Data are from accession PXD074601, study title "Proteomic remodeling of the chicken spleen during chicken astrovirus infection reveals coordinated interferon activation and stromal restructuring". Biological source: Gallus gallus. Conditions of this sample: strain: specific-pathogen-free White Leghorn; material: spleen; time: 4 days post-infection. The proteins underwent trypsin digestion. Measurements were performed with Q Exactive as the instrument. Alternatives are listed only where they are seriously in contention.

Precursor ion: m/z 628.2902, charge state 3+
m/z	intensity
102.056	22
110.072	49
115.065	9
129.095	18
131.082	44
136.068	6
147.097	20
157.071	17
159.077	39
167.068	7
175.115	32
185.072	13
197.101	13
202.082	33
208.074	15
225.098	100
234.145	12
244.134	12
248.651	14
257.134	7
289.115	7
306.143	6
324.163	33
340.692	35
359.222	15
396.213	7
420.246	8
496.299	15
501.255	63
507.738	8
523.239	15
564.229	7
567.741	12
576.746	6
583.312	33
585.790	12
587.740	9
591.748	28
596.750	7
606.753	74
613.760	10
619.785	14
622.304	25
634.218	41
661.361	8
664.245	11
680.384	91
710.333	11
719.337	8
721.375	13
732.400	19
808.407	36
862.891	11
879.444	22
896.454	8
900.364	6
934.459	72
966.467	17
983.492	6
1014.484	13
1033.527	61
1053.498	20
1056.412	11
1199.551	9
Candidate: SAASEHTESSSEPSHALR (90%)
Elemental formula: C75H119N25O32
Precursor error: +1.8 ppm
Explained intensity: 31%
Protein match: Pleckstrin homology domain containing A1 (PLEKHA1, A0A8V0XCD6)
Position in protein: 299-316
Species: Gallus gallus
Measured neutral mass: 1881.849 Da
Residues the ladder does not order: S1-A2, A3-E5, H6-T7, E8-S9, S11-E12, P13-S14, H15-R18
Peak labels: 102.056 = imm. E, 110.072 = imm. H, 131.082 = a2, 159.077 = b2, 248.651 = y4(2+), 340.692 = y6(2+), 396.213 = y7-18(2+), 496.299 = y4, 680.384 = y6, 710.333 = y13-18(2+), 719.337 = y13(2+), 862.891 = y16(2+), 879.444 = y8-17, 896.454 = y8, 900.364 = b9, 966.467 = y9-17, 983.492 = y9, 1053.498 = y10-17, 1056.412 = b11-18, 1199.551 = y11